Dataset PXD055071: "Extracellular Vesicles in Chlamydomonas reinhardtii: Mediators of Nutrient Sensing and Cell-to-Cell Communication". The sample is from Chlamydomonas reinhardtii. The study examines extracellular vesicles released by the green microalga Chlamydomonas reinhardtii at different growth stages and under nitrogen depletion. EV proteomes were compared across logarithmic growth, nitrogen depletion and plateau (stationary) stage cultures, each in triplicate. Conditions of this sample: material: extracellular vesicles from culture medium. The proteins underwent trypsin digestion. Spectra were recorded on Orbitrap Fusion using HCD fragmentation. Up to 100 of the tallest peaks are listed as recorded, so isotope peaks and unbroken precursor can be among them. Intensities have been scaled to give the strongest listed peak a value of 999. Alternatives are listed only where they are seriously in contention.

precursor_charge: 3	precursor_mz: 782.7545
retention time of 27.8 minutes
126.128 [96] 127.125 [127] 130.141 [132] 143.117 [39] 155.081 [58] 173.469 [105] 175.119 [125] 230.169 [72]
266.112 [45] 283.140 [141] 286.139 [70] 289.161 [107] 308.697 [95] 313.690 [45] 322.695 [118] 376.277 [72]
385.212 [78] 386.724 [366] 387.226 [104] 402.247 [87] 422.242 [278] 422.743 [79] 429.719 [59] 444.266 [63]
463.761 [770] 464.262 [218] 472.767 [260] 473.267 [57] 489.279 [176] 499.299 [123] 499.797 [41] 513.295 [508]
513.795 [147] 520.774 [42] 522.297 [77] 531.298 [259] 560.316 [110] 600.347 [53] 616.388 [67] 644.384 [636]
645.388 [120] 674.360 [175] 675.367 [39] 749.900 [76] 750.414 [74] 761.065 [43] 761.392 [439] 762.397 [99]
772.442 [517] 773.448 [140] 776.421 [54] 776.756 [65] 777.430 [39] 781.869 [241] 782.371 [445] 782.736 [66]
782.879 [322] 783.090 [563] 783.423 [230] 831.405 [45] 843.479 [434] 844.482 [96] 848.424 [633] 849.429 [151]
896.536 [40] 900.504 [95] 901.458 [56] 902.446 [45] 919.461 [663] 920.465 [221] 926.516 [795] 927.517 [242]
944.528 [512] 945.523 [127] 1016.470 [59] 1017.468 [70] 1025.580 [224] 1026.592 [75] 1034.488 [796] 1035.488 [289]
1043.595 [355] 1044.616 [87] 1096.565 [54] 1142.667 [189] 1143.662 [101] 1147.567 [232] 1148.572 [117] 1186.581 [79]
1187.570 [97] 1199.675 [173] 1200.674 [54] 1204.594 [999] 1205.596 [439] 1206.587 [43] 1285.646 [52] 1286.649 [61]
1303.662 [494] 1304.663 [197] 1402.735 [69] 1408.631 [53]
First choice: (tmt)-VDSIQATVVGLDASSNASINR
ID confidence: almost certain
Modifications: a TMT 6/10/11-plex tag on the N-terminus
Intensity explained: 66%
Backbone bonds with an ion: 19 of 20
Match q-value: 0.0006
Protein match: Uncharacterized protein (CHLRE_06g298500v5, A0A2K3DQR9)
Residues: 381-401
Protein's organism: Chlamydomonas reinhardtii
Precursor neutral mass: 2345.242 Da
Order taken from the database: V1-D2
Explained peaks: 126.128 = reporter ion, 127.125 = reporter ion, 130.141 = reporter ion, 175.119 = y1, 230.169 = cleaved tag, 286.139 = int. GLD, 289.161 = y2, 385.212 = int. VGLD, 402.247 = y3, 444.266 = b2, 489.279 = y4, 531.298 = b3, 560.316 = y5, 616.388 = a4, 644.384 = b4, 645.388 = b4 iso1, 674.360 = y6, 675.367 = y6 iso1, 761.392 = y7, 762.397 = y7 iso1, 772.442 = b5, 773.448 = b5 iso1, 831.405 = y8-NH3, 843.479 = b6, 844.482 = b6 iso1, 848.424 = y8, 849.429 = y8 iso1, 901.458 = y9-H2O, 919.461 = y9, 920.465 = y9 iso1, 926.516 = b7-H2O, 927.517 = b7-H2O iso1, 944.528 = b7, 1016.470 = y10-H2O, 1017.468 = y10-NH3, 1025.580 = b8-H2O, 1026.592 = b8-H2O iso1, 1034.488 = y10, 1035.488 = y10 iso1, 1043.595 = b8, 1142.667 = b9, 1143.662 = b9 iso1, 1147.567 = y11, 1148.572 = y11 iso1, 1186.581 = y12-H2O, 1187.570 = y12-NH3, 1199.675 = b10, 1200.674 = b10 iso1, 1204.594 = y12, 1205.596 = y12 iso1, 1285.646 = y13-H2O, 1286.649 = y13-H2O iso1, 1303.662 = y13, 1304.663 = y13 iso1, 1402.735 = y14